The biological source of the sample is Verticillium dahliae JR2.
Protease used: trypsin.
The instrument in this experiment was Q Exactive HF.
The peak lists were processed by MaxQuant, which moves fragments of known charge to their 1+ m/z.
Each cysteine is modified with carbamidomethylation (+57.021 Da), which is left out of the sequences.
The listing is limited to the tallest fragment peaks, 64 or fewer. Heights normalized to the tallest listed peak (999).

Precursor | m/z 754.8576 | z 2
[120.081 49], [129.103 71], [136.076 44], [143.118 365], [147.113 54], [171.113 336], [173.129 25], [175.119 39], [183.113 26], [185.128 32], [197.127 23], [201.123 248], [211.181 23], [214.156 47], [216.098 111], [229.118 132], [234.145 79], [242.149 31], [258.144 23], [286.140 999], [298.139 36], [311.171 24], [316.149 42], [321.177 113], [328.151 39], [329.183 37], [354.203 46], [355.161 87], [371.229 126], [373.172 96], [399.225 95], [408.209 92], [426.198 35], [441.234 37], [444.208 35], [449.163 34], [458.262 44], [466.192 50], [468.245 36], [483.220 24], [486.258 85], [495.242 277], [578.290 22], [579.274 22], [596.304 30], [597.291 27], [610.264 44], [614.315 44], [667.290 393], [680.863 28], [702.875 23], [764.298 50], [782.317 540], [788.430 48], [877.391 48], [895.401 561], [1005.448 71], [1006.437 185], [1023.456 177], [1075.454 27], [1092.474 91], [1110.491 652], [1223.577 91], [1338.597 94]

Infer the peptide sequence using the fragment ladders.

Precursor (2+) at m/z 754.8576: neutral mass 1507.701 Da.

y-ion series, C-terminus onward, starting at 19.018 (water plus a proton):
y1 147.113: +128.095 = K
y2 234.145: +87.032 = S
y3 321.177: +87.032 = S
y4 408.209: +87.032 = S
y5 495.242: +87.033 = S
y6 610.264: +115.022 = D
y7 667.290: +57.026 = G
y8 782.317: +115.027 = D
y9 895.401: +113.084 = L/I
y10 1023.456: +128.055 = Q
y11 1110.491: +87.035 = S
y12 1223.577: +113.086 = L/I
y13 1338.597: +115.020 = D
From the end of the y ladder to the whole peptide (MH+): 170.11 = a gap, perhaps A + V, or G + L/I

b series, N-terminal residue first, counted from a proton (1.007):
b2 171.113: +170.106 = a gap, perhaps A + V, or G + L/I
b3 286.140: +115.027 = D
b4 399.225: +113.085 = L/I
b5 486.258: +87.033 = S
b6 614.315: +128.057 = Q

Combined: [gap 170.106]DLSQLDGDSSSSK. These steps give only the mass of each gap. Leu and Ile weigh the same, so both are written L.

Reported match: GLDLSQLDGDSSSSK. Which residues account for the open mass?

170.106: GL, 170.106 by calculation
Calculated mass 1507.700 Da; observed 1507.701 Da.

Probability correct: 99%
Explained peaks:
ion	m/z
y(1)	147.113
y(2)	234.145
y(3)	321.177
y(4)	408.209
y(5)	495.242
y(6)	610.264
y(7)	667.290
y(8)	782.317
y(9)	895.401
y(10)	1023.456
y(11)	1110.491
y(12)	1223.577
y(13)	1338.597
b(2)	171.113
b(3)	286.140
b(4)	399.225
b(5)	486.258
b(6)	614.315
y(1)-H2O	129.103
y(9)-H2O	877.391
y(10)-H2O	1005.448
y(10)-NH3	1006.437
y(11)-H2O	1092.474
b(5)-H2O	468.245
b(6)-H2O	596.304
b(6)-NH3	597.291
a(2)	143.118
a(3)	258.144
a(4)	371.229
a(5)	458.262
internal-LS-CO	173.129
internal-LS-H2O	183.113
internal-LS	201.123
internal-QL-CO	214.156
internal-SQ	216.098
internal-LD	229.118
internal-QL	242.149
internal-DLS-H2O	298.139
internal-LSQ-H2O	311.171
internal-DLS	316.149
internal-LSQ	329.183
internal-DLSQ	444.208